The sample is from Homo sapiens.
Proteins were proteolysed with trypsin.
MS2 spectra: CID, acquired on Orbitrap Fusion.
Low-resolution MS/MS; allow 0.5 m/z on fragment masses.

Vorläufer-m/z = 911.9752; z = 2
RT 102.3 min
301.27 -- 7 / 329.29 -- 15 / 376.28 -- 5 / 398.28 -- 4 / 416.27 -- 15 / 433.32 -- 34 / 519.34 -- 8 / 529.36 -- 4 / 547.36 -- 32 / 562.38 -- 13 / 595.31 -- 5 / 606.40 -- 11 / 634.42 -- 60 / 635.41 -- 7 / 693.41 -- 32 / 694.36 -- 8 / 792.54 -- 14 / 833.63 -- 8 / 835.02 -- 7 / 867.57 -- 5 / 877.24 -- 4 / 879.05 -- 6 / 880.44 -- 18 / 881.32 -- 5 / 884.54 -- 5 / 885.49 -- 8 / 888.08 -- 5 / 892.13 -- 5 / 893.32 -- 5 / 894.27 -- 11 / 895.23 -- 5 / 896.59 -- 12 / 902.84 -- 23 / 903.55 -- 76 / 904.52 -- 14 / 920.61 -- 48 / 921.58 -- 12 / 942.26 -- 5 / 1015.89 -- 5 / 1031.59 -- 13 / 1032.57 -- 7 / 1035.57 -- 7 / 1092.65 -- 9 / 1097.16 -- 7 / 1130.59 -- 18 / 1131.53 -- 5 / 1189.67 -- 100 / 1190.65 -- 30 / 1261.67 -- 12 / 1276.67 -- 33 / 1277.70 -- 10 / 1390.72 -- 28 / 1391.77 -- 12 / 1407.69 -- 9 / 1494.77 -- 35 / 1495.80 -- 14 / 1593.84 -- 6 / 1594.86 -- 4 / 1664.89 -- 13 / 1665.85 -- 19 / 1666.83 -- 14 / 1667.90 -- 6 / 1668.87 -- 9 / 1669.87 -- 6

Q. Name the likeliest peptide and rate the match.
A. [+229.1629]-VSMSPGDQVMEGK[+229.1629]
Posterior probability: 99%

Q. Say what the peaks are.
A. 376.28 y1; 433.32 y2; 562.38 y3; 693.41 y4; 792.54 y5; 920.61 y6; 1035.57 y7; 1092.65 y8; 1189.67 y9; 595.31 y9 2+; 1276.67 y10; 1407.69 y11; 1494.77 y12; 329.29 b1; 416.27 b2; 547.36 b3; 634.42 b4; 1031.59 b8; 1130.59 b9; 1261.67 b10; 1390.72 b11; 398.28 b2-H2O; 529.36 b3-H2O; 885.49 b7-H2O; 301.27 a1; 519.34 a3; 606.40 a4; 902.84 p-H2O 2+; 635.41 b4 isotope; 694.36 y4 isotope; 921.58 y6 isotope; 1032.57 b8 isotope; 1131.53 b9 isotope; 1190.65 y9 isotope; 1277.70 y10 isotope; 1391.77 b11 isotope; 1495.80 y12 isotope

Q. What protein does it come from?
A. B-cell receptor CD22 (CD22, P20273), residues 598 to 610.

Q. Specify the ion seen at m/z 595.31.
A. The signal at m/z 595.31 is annotated y9 2+: the last 9 residues (PGDQVMEGK), charge 2+.

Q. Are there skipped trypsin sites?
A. Missed cleavages: none.

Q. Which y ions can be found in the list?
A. y1, y2, y3, y4, y5, y6, y7, y8, y9, y10, y11 and y12.